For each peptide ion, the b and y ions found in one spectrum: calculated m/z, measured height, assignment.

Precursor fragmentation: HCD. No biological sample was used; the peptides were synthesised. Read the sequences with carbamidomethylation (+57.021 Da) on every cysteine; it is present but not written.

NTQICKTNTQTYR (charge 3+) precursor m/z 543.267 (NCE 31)
175.1190   0.135 [y1]
216.0979   0.362 [b2]
284.1479   0.008 [y4^2]
334.6718   0.036 [y5^2]
338.1823   0.125 [y2]
344.1565   0.138 [b3]
439.2299   0.456 [y3]
457.2405   0.049 [b4]
506.2645   0.280 [y8^2]
531.2559   0.065 [b9^2]
567.2885   0.322 [y4]
586.2798   1.000 [y9^2]
642.8219   0.755 [y10^2]
668.3362   0.361 [y5]
706.8512   0.342 [y11^2]
745.3661   0.029 [b6]
757.3750   0.085 [y12^2]
782.3792   0.381 [y6]
846.4138   0.027 [b7]
883.4268   0.663 [y7]
960.4567   0.011 [b8]
1011.5218   0.229 [y8]
1171.5525   0.181 [y9]

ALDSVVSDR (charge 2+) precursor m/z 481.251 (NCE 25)
175.1190   0.038 [y1]
185.1284   0.366 [b2]
288.1610   0.006 [y5^2]
290.1459   0.019 [y2]
300.1554   0.158 [b3]
331.6770   0.003 [y6^2]
377.1779   0.177 [y3]
387.1874   0.075 [b4]
389.1905   0.008 [y7^2]
445.7325   0.032 [y8^2]
476.2463   0.636 [y4]
486.2558   0.060 [b5]
575.3148   0.169 [y5]
585.3243   0.016 [b6]
662.3468   0.294 [y6]
672.3563   0.002 [b7]
777.3737   1.000 [y7]
890.4578   0.015 [y8]

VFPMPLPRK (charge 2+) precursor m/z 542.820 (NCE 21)
147.1128   0.003 [y1]
247.1441   0.097 [b2]
305.7054   0.018 [y5^2]
344.1969   0.036 [b3]
371.2256   0.009 [y6^2]
400.2667   0.004 [y3]
419.7520   1.000 [y7^2]
475.2374   0.021 [b4]
493.2862   0.059 [y8^2]
610.4035   0.184 [y5]
741.4440   0.017 [y6]
838.4968   0.227 [y7]

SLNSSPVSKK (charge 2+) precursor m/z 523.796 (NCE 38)
147.1128   0.369 [y1]
201.1234   0.603 [b2]
275.2078   0.185 [y2]
279.6841   0.034 [y5^2]
315.1663   0.080 [b3]
362.2398   0.437 [y3]
402.1983   0.024 [b4]
423.7376   0.044 [y8^2]
461.3082   0.059 [y4]
558.3610   0.874 [y5]
645.3930   0.528 [y6]
732.4250   0.522 [y7]
846.4680   1.000 [y8]

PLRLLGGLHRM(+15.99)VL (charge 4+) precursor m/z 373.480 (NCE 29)
132.1019   0.359 [y1]
184.1263   0.071 [b3^2]
211.1441   0.041 [b2]
231.1703   0.052 [y2]
240.6683   0.062 [b4^2]
297.2103   0.090 [b5^2]
319.8713   0.029 [b9^3]
336.1865   0.171 [y5^2]
354.2318   0.046 [b7^2]
367.2452   0.179 [b3]
371.9050   1.000 [b10^3]
392.7285   0.035 [y6^2]
410.7738   0.038 [b8^2]
420.9168   0.418 [b11^3]
427.5922   0.231 [y11^3]
449.7500   0.164 [y8^2]
453.9396   0.043 [b12^3]
465.2869   0.940 [y12^3]
479.3033   0.049 [b9^2]
480.3293   0.146 [b4]
534.3068   0.170 [y4]
557.3538   0.149 [b10^2]
630.8715   0.049 [b11^2]
640.8846   0.067 [y11^2]
650.4348   0.032 [b6]
671.3657   0.143 [y5]
707.4563   0.321 [b7]
820.5403   0.074 [b8]
898.4927   0.029 [y8]

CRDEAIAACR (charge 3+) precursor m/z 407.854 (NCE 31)
175.1190   0.200 [y1]
239.1156   0.017 [y4^2]
281.1079   0.055 [b4^2]
316.6265   0.031 [b5^2]
317.1390   0.010 [b2]
335.1496   0.155 [y2]
406.1867   0.373 [y3]
432.1660   0.080 [b3]
477.2238   1.000 [y4]
561.2086   0.568 [b4]
590.3079   0.107 [y5]
632.2457   0.823 [b5]
661.3450   0.011 [y6]
745.3298   0.120 [b6]

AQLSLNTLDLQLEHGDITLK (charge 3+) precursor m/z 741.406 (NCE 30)
147.1128   0.148 [y1]
200.1030   1.000 [b2]
260.1969   0.107 [y2]
313.1870   0.186 [b3]
361.2445   0.088 [y3]
400.2191   0.074 [b4]
474.3286   0.080 [y4]
513.3031   0.023 [b5]
577.3142   0.025 [y10^2]
589.3555   0.033 [y5]
633.8563   0.070 [y11^2]
646.3770   0.099 [y6]
691.3698   0.100 [y12^2]
747.9117   0.143 [y13^2]
783.4359   0.145 [y7]
798.4356   0.199 [y14^2]
855.4570   0.489 [y15^2]
911.9991   0.217 [y16^2]
912.4785   0.369 [y8]
955.5151   0.521 [y17^2]
956.5048   0.160 [b9]
1012.0571   0.491 [y18^2]
1025.5626   0.174 [y9]
1153.6212   0.095 [y10]
1266.7052   0.075 [y11]
1381.7322   0.153 [y12]
1494.8163   0.042 [y13]

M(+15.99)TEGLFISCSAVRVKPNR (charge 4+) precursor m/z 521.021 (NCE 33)
175.1190   0.144 [y1]
249.0903   0.046 [b2]
386.2146   0.036 [y3]
396.2206   0.027 [y10^3]
425.2313   0.040 [y11^3]
435.1544   0.036 [b4]
462.9260   0.027 [y12^3]
470.2960   0.051 [y8^2]
513.8120   0.239 [y9^2]
514.3096   0.149 [y4]
548.2385   0.068 [b5]
593.8273   0.276 [y10^2]
637.3433   1.000 [y11^2]
645.3474   0.020 [y17^3]
693.8854   0.252 [y12^2]
695.3069   0.047 [b6]
767.4196   0.089 [y13^2]
852.4724   0.023 [y15^2]